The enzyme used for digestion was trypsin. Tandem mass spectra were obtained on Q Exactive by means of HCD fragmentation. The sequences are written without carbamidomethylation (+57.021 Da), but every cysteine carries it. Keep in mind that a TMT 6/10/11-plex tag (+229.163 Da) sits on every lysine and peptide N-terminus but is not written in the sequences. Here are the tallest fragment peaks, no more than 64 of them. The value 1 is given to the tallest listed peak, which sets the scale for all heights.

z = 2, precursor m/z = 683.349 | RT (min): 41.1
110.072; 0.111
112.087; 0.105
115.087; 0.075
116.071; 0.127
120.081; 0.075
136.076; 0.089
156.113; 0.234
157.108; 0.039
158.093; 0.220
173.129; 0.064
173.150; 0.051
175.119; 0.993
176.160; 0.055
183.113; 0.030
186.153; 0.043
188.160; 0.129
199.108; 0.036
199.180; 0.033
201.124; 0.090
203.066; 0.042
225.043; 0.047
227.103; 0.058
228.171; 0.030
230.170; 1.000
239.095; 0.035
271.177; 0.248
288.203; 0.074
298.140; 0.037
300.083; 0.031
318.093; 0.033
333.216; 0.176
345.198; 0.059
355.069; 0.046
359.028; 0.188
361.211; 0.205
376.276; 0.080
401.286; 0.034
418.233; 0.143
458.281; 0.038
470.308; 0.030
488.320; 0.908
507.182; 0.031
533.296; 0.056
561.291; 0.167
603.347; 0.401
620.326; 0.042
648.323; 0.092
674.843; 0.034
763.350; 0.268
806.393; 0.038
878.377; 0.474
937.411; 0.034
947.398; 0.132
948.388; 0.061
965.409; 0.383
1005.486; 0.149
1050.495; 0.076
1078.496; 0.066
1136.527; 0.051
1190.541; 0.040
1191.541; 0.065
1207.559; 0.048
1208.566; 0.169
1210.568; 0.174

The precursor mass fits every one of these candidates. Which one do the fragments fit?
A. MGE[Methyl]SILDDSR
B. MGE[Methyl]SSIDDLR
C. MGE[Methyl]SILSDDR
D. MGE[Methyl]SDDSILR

D, sequence MGE[Methyl]SDDSILR. Matched b and y ions by option: 6 for A, 8 for B, 6 for C and 14 for D.

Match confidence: good, 90%
Assignments: y1 175.119; y2 288.203; y3 401.286; y4 488.320; y5 603.347; y9 1005.486; b1 361.211; b2 418.233; b3 561.291; b4 648.323; b5 763.350; b6 878.377; b7 965.409; b8 1078.496; y1-H2O 157.108; y1-NH3 158.093; y2-NH3 271.177; y4-H2O 470.308; b7-H2O 947.398; a1 333.216; a3 533.296; a4 620.326; a7 937.411; a8 1050.495; internal-SI-CO 173.129; internal-SI-H2O 183.113; internal-SI 201.124; internal-SD 203.066; internal-SDD-H2O 300.083; internal-SDD 318.093; R-NH3 immonium 112.087; cleaved tag 230.170